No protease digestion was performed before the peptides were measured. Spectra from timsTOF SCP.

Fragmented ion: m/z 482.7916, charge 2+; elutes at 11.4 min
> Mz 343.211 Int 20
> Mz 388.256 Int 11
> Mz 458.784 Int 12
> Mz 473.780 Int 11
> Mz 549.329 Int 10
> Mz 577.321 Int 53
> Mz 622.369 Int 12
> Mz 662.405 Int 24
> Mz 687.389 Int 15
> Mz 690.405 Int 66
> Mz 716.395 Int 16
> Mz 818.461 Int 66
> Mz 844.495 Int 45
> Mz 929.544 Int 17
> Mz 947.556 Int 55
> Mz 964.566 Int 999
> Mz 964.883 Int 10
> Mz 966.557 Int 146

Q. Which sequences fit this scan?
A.
1. RSVPHLQK | 0.99

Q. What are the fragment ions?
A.
b_3: 343.211
y_3: 388.256
p-H2O++: 473.780
a_5: 549.329
b_5: 577.321
y_5: 622.369
a_6: 662.405
b_6: 690.405
b_7: 818.461
p: 964.566

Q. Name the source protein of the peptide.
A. Annexin A2 (ANXA2, P07355), residues 220 to 227 (other genes whose proteins hold it: 1).

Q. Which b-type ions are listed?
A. b3, b5, b6 and b7.

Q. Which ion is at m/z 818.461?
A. Identity of m/z 818.461: b_7 - the first 7 residues (RSVPHLQ), charge 1+.